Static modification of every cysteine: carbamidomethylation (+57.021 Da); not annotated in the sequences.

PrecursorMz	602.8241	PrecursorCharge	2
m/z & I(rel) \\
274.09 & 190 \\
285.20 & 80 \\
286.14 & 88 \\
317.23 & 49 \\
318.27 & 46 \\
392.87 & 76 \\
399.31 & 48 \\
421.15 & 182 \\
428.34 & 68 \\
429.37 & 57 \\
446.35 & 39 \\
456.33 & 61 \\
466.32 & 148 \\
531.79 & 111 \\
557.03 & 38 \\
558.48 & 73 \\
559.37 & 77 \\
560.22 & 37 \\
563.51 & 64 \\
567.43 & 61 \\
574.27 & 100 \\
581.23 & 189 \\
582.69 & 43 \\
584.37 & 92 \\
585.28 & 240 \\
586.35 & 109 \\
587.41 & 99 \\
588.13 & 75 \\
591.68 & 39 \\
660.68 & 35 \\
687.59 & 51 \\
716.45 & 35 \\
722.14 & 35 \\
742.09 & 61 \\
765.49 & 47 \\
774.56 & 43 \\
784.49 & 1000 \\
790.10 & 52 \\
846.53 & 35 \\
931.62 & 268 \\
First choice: (carb)-VMFPIGELQK
Estimated confidence: 0.85
Molecular formula: C55H89N13O15S | Monoisotopic mass: 1203.6322 Da | Precursor error: +1.2 ppm | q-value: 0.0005 | From protein: tRNA-specific 2-thiouridylase MnmA (mnmA, O35020) | Protein's organism: Bacillus subtilis | Measured neutral mass: 1203.634 Da | Order not fixed by the main ion series: P4-I5, G6-K10
Ion assignments:
ion	m/z
b2	274.09
y7 2+	392.87
b3	421.15
y8 2+	466.32
y9 2+	531.79
y5	574.27
y7	784.49
y8	931.62

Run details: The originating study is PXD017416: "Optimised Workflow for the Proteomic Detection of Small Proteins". The sample is from Bacillus subtilis subsp. subtilis str. 168. The digest was prepared with trypsin. These are CID spectra. MS2 resolution: low (0.5 m/z tolerance).